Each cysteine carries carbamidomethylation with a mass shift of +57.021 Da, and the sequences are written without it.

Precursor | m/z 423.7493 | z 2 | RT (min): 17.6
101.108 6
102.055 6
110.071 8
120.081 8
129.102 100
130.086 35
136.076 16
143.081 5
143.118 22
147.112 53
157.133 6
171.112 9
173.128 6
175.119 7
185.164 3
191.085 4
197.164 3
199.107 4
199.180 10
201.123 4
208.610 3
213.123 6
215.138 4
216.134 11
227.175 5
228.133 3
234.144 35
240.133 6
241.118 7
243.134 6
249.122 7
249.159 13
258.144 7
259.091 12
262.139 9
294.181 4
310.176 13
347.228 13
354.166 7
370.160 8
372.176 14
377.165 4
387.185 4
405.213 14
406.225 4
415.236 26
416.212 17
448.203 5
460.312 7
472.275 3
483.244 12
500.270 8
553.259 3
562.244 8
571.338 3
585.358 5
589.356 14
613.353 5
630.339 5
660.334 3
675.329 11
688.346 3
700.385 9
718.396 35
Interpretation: KEELLSK [0.50]; alternatively KEEILSK [0.50]
Observed mass: 845.484 Da
Interpreted peaks, taking the likeliest candidate:
| m/z | ion |
|---|---|
| 147.112 | y1 |
| 234.144 | y2 |
| 347.228 | y3 |
| 460.312 | y4 |
| 589.356 | y5 |
| 718.396 | y6 |
| 258.144 | b2 |
| 387.185 | b3 |
| 500.270 | b4 |
| 613.353 | b5 |
| 700.385 | b6 |
| 129.102 | y1-H2O |
| 130.086 | y1-NH3 |
| 216.134 | y2-H2O |
| 571.338 | y5-H2O |
| 240.133 | b2-H2O |
| 241.118 | b2-NH3 |
| 370.160 | b3-NH3 |
| 483.244 | b4-NH3 |
| 101.108 | a1 |
| 472.275 | a4 |
| 585.358 | a5 |
| 415.236 | precursor-NH3²⁺ |
| 173.128 | internal LS-CO |
| 199.180 | internal LL-CO |
| 201.123 | internal LS |
| 215.138 | internal EL-CO |
| 227.175 | internal LL |
| 243.134 | internal EL |
| 259.091 | internal EE |
| 354.166 | internal EEL-H2O |
| 372.176 | internal EEL |
| 102.055 | immonium E |

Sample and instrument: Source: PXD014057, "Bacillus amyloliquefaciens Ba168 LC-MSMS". organism=Bacillus amyloliquefaciens. Culture supernatant proteins precipitated with ammonium sulfate, FASP digestion with trypsin, C18 desalting; nanoLC-MS/MS on C18 (60 min gradient) with Q Exactive, positive mode, data-dependent top10 HCD. Sample details: strain: Ba168 (CGMCC 6462); material: culture supernatant proteins; medium: inorganic nitrogen medium (glucose, ammonium sulfate); time: 72 h; extract: ammonium sulfate precipitate, tryptic digest. Peptides were generated by digestion with trypsin. Data acquired on Q Exactive.